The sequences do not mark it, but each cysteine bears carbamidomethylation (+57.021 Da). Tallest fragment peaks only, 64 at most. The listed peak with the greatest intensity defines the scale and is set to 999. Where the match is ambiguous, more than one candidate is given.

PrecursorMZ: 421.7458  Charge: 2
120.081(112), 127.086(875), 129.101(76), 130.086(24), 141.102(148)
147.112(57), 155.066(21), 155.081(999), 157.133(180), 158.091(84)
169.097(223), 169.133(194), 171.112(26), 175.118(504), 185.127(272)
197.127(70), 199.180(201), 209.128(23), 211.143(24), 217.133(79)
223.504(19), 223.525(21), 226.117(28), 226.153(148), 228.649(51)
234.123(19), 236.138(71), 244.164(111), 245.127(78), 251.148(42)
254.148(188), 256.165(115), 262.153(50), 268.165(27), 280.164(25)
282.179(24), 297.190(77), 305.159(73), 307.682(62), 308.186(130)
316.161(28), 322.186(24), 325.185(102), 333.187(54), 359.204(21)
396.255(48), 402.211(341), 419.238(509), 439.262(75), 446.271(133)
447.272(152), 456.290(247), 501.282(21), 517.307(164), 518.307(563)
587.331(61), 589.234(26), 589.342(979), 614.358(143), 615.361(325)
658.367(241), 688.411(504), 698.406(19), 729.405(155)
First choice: GPVAVPFR (99%)
Formula: C40H63N11O9 | Calculated monoisotopic mass: 841.4810 Da | Bond coverage: 6 of 7 | Source protein: Zinc finger protein 217 (Zfp217, Q3U0X6) | Position in protein: 34-41 | Organism: Mus musculus
Explained peaks: 155.081 b2, 589.342 y5, 127.086 a2, 518.307 y4, 419.238 y3, 175.118 y1, 688.411 y6, 402.211 y3-NH3, 169.133 internal PV-CO, 254.148 b3, 226.153 a3, 120.081 imm F, 325.185 b4, 158.091 y1-NH3, 217.133 internal PF-CO, 245.127 internal PF, 297.190 a4, 305.159 y2-NH3, 236.138 b3-H2O, 197.127 internal PV, 268.165 internal PVA, 171.112 internal VA, 322.186 y2, 501.282 y4-NH3

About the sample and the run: Biological source: Mus musculus. Sample details: material: male germ cells; fraction: fraction 5. Proteins were cut into peptides with trypsin. MS/MS on Q Exactive HF, fragmentation by HCD.